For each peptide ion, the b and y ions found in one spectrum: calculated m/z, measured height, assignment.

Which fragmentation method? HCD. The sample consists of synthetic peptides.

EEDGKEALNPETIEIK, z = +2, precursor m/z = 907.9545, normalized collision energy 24
147.1128=21 <y1>
259.0925=3 <b2>
260.1969=45 <y2>
389.2395=23 <y3>
431.1409=4 <b4>
502.3235=12 <y4>
559.2358=15 <b5>
603.3712=15 <y5>
657.2964=4 <b12^2>
688.2784=28 <b6>
692.8878=8 <y12^2>
713.8384=2 <b13^2>
721.3985=44 <y13^2>
759.3156=23 <b7>
778.3597=17 <b14^2>
778.9119=37 <y14^2>
829.4666=100 <y7>
834.9018=9 <b15^2>
843.4332=8 <y15^2>
872.3996=41 <b8>
943.5095=67 <y8>
986.4425=57 <b9>
1056.5935=35 <y9>
1127.6306=38 <y10>
1212.5378=8 <b11>
1256.6732=47 <y11>
1313.5856=4 <b12>
1426.6697=3 <b13>
1555.7123=8 <b14>

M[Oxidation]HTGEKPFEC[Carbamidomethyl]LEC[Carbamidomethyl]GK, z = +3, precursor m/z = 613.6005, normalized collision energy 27
147.1128=31 <y1>
204.1343=16 <y2>
285.1016=56 <b2>
364.1649=18 <y3>
386.1493=14 <b3>
399.1842=5 <b7^2>
472.7184=4 <b8^2>
493.2075=9 <y4>
537.2397=7 <b9^2>
570.2466=37 <y9^2>
572.2133=8 <b5>
606.2916=10 <y5>
617.2550=5 <b10^2>
634.2941=7 <y10^2>
700.3083=5 <b6>
727.3262=31 <y12^2>
738.3183=9 <b12^2>
766.3222=17 <y6>
777.8500=100 <y13^2>
846.3795=22 <y14^2>
895.3648=16 <y7>
1042.4332=8 <y8>
1139.4860=25 <y9>

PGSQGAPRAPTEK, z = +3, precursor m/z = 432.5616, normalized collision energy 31
147.1128=35 <y1>
155.0815=26 <b2>
242.1135=7 <b3>
370.1721=6 <b4>
411.7145=5 <b9^2>
463.7563=13 <y9^2>
474.2558=4 <y4>
510.7647=14 <b11^2>
527.7856=11 <y10^2>
571.3016=28 <y11^2>
575.2860=11 <b12^2>
599.8124=100 <y12^2>
798.4468=22 <y7>
926.5054=12 <y9>

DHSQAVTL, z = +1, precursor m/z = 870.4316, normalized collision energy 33
233.1496=4 <y2>
253.0931=68 <b2>
340.1252=26 <b3>
468.1837=42 <b4>
531.3137=2 <y5>
539.2208=100 <b5>
638.2892=46 <b6>
739.3369=8 <b7>
755.4046=3 <y7>

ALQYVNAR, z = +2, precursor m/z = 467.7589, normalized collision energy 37
175.1190=32 <y1>
185.1284=22 <b2>
230.1373=2 <y4^2>
246.1561=14 <y2>
313.1870=6 <b3>
360.1990=37 <y3>
459.2674=55 <y4>
476.2504=1 <b4>
622.3307=100 <y5>
750.3893=66 <y6>
863.4734=1 <y7>

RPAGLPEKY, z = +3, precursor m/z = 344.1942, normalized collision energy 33
155.5917=1 <y2^2>
182.0812=6 <y1>
254.1611=4 <b2>
268.6394=15 <y4^2>
310.1761=22 <y2>
325.1983=8 <b3>
382.2197=100 <b4>
439.2187=6 <y3>
495.3038=7 <b5>
536.2715=10 <y4>

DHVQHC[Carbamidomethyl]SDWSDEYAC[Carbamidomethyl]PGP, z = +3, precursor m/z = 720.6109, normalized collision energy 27
116.0706=34 <y1>
173.0921=28 <y2>
253.0931=10 <b2>
270.1448=100 <y3>
684.2571=18 <b11^2>
748.7784=45 <b12^2>
830.3101=32 <b13^2>
865.8286=31 <b14^2>
945.8439=9 <b15^2>
1165.4480=6 <b9>
1730.6500=7 <b14>

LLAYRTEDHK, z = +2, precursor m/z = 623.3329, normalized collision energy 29
147.1128=18 <y1>
227.1754=14 <b2>
284.1717=59 <y2>
399.1987=4 <y3>
550.2802=24 <b9^2>
847.4672=6 <b7>
962.4942=100 <b8>
1019.4905=19 <y8>
1099.5531=19 <b9>

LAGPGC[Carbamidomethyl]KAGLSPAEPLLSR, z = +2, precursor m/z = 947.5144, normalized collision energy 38
175.1190=22 <y1>
185.1284=7 <b2>
242.1499=8 <b3>
262.1510=12 <y2>
339.2027=1 <b4>
375.2350=8 <y3>
396.2242=3 <b5>
488.3191=1 <y4>
556.2548=5 <b6>
585.3719=100 <y5>
669.8906=6 <y13^2>
684.3497=13 <b7>
714.4145=8 <y6>
749.9059=1 <y14^2>
755.3868=11 <b8>
785.4516=7 <y7>
812.4083=7 <b9>
826.9431=11 <y16^2>
855.4538=14 <y17^2>
882.5043=77 <y8>
890.9724=5 <y18^2>
925.4924=5 <b10>
969.5364=75 <y9>
1012.5244=4 <b11>
1082.6205=21 <y10>
1139.6418=91 <y11>
1210.6790=94 <y12>
1338.7739=25 <y13>
1498.8046=5 <y14>
1555.8260=6 <y15>

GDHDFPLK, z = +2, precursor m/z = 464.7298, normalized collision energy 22
147.1128=66 <y1>
260.1969=13 <y2>
310.1146=11 <b3>
335.1350=19 <b6^2>
357.2496=23 <y3>
378.7056=100 <y6^2>
425.1415=22 <b4>
504.3181=18 <y4>
572.2100=24 <b5>
619.3450=22 <y5>
782.3468=41 <b7>